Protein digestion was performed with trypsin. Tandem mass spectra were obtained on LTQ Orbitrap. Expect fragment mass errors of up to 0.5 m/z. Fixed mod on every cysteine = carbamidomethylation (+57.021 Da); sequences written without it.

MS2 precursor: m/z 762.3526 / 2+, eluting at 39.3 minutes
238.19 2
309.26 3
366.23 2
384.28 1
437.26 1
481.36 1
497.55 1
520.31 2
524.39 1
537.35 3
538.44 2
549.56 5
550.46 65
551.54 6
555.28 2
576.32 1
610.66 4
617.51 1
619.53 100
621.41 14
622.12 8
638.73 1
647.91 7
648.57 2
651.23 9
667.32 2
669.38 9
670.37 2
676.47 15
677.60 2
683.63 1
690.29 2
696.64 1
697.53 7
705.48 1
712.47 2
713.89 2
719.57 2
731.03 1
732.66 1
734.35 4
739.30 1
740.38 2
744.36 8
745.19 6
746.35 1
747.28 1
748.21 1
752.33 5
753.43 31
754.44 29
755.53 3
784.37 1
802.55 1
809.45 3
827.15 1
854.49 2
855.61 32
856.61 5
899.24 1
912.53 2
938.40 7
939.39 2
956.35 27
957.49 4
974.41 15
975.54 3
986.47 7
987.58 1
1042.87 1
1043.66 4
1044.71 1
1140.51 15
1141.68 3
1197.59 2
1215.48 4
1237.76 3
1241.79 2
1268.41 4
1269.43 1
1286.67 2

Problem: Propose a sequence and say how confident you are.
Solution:
  GDGGPPGMTGFP[Oxidation]GAAGR[Label:13C(6)] [99%]

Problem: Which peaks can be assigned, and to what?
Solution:
y13^2+ 619.53
y6 550.46
y9 855.61
parent-H2O^2+ 753.43
b11-H2O 956.35
y15^2+ 676.47
y12 1140.51
b11 974.41
b8-H2O 651.23
b8 669.38
y10 986.47
y7 697.53
y14^2+ 647.91
y6 M+1 551.54
y9 M+1 856.61
b9-H2O 752.33
b11-H2O M+1 957.49
y11 1043.66
b14 1215.48
y12 M+1 1141.68
y3 309.26
b10-H2O 809.45
y13 1237.76
b11 M+1 975.54
b7-H2O 520.31
b14-H2O 1197.59
b5-H2O 366.23
b8 M+1 670.37
y11 M+1 1044.71
y10 M+1 987.58

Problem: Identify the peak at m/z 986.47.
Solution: You are looking at y10 at m/z 986.47, which corresponds to the last 10 residues (MTGFPGAAGR), charge 1+.

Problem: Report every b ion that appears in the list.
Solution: b8, b11 and b14.

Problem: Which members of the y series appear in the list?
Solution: y3, y6, y7, y9, y10, y11, y12, y13, y14 and y15.